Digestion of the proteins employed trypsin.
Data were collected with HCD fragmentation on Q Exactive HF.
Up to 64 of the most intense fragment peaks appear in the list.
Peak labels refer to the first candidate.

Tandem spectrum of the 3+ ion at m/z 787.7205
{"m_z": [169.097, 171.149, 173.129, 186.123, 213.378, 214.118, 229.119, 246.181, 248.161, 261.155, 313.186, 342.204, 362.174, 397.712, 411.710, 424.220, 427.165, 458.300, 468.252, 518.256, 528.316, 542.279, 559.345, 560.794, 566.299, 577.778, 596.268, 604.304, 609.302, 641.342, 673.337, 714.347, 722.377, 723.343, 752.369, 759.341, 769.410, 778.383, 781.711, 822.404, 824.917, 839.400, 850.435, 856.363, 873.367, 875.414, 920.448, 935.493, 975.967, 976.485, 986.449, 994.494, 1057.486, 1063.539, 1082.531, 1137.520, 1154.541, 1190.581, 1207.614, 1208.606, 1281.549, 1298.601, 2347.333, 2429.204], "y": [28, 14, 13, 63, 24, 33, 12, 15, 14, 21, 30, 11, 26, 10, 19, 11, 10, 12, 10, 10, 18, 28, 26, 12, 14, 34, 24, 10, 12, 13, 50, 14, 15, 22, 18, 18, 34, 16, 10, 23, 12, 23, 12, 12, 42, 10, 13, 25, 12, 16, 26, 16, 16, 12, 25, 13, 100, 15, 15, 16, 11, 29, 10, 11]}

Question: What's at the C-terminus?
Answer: Lysine (K).

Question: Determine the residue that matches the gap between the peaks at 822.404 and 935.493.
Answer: Delta = 113.089; match: leucine or isoleucine (L/I) (residue mass 113.084).

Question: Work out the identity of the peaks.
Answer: PA internal at 169.097 | a2 at 186.123 | b2 at 214.118 | EV internal at 229.119 | y2 at 261.155 | EVL internal at 342.204 | b6^2 at 362.174 | b7^2 at 411.710 | y3 at 424.220 | b8^2 at 468.252 | b10^2 at 560.794 | y10^2 at 577.778 | y5 at 596.268 | b11^2 at 604.304 | b6 at 723.343 | y6 at 759.341 | prec-H2O^3 at 781.711 | b7 at 822.404 | y7 at 873.367 | y16-H2O^2 at 875.414 | b8 at 935.493 | y8 at 986.449 | y9 at 1057.486 | b9 at 1063.539 | y10-NH3 at 1137.520 | y10 at 1154.541 | b11-NH3 at 1190.581 | b11 at 1207.614 | y12 at 1298.601

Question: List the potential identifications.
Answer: NVKDHEVLQGSPALNYGDYNK (99%)

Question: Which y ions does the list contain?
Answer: y2, y3, y5, y6, y7, y8, y9, y10 and y12.

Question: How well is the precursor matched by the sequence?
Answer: m/z (calc) = 787.7205; error = 0.0 ppm.